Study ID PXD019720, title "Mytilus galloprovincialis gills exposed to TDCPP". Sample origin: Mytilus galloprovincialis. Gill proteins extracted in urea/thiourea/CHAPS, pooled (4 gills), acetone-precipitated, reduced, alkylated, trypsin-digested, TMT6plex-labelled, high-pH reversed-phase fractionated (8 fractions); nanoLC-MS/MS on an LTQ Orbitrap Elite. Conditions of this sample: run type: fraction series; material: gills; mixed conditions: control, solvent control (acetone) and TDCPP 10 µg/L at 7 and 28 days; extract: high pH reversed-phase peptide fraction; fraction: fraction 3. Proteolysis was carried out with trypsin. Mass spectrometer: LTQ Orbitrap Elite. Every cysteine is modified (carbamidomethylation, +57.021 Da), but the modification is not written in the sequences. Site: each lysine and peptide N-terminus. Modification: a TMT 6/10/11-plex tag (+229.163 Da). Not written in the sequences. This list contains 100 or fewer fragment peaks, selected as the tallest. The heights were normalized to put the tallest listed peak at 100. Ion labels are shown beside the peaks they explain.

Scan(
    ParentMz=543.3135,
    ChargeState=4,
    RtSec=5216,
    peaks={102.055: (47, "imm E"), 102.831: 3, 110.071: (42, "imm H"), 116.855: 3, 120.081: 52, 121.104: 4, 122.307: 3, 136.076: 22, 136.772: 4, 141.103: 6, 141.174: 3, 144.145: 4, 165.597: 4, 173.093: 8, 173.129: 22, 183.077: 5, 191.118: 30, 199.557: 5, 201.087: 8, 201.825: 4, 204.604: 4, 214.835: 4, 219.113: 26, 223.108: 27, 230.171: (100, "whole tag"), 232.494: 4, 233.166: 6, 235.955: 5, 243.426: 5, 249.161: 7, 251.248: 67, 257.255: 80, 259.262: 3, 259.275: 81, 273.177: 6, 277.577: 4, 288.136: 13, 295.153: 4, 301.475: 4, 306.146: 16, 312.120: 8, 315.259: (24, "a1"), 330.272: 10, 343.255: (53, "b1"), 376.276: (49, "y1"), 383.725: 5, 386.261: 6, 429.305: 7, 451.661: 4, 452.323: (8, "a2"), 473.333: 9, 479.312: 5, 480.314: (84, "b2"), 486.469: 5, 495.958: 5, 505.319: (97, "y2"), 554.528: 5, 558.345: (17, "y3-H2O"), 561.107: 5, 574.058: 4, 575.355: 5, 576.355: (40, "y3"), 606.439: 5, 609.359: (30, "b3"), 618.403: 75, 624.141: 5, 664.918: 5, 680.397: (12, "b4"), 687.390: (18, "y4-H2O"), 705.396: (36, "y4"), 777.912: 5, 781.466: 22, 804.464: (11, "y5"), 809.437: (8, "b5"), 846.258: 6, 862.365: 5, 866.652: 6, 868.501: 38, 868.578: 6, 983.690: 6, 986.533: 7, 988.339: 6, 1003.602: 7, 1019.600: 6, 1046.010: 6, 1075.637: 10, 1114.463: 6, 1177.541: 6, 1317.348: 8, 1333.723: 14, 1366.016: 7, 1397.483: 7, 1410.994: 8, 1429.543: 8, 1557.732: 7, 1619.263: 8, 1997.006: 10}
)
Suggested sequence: IHEAEEAKVEAEK (0.99)
Molecular formula: C87[13C]12H163N20[15N]3O30
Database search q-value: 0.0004
Stretches of unproven order: E6-K8